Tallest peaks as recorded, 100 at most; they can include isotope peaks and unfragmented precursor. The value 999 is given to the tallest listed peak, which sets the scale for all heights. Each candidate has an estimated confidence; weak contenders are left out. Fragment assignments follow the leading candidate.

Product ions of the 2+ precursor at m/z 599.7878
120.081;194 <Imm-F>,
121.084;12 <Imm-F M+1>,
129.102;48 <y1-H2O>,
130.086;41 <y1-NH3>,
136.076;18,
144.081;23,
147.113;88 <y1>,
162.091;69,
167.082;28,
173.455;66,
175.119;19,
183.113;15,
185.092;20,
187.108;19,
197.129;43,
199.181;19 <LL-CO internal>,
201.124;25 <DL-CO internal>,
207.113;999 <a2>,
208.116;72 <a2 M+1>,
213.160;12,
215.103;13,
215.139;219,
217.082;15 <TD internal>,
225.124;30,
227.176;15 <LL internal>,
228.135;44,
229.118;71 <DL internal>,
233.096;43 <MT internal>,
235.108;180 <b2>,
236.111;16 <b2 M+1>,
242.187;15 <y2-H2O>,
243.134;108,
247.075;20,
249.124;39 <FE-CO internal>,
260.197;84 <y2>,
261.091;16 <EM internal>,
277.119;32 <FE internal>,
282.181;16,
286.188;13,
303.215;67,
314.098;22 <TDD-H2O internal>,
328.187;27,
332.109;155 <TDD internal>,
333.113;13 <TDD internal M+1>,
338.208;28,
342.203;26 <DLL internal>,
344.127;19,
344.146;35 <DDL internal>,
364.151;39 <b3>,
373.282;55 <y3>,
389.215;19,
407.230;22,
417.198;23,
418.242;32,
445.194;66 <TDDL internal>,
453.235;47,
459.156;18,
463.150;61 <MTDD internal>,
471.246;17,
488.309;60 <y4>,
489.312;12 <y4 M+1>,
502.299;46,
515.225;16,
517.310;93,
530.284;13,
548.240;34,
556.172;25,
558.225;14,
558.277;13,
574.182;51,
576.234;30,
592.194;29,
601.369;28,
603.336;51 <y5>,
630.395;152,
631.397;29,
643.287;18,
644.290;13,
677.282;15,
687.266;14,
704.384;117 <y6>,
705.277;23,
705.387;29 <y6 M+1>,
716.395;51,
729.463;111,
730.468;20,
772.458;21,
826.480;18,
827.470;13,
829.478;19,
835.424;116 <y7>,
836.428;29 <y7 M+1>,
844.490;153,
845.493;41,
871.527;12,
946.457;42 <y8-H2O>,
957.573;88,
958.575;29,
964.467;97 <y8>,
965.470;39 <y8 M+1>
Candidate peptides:
1) SFEMTDDLLK	secure
Matched intensity: 57%; Bonds covered: 8 of 9; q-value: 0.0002; Protein's organism: Fusobacterium nucleatum; Order not shown by the fragments: S1-F2
Probably co-isolated: ELLDVLVDRK, 2+, precursor 600.35. Ions: 243.134 [b2], 303.215 [y2], 418.242 [y3], 471.246 [b4], 517.310 [y4], 630.395 [y5], 729.463 [y6], 844.490 [y7], 957.573 [y8]

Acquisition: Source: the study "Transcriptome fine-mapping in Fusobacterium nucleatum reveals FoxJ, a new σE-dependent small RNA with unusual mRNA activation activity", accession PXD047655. Derived from Fusobacterium nucleatum subsp. nucleatum ATCC 23726. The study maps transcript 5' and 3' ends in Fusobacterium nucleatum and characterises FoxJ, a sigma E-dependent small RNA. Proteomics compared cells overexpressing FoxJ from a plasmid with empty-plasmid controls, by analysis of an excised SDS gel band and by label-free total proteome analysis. The sample: strain: ATCC 23726; material: cells; genome: NZ_CP028109.1. The proteins underwent trypsin digestion. For these measurements the instrument was Orbitrap Fusion and fragmentation was done by HCD.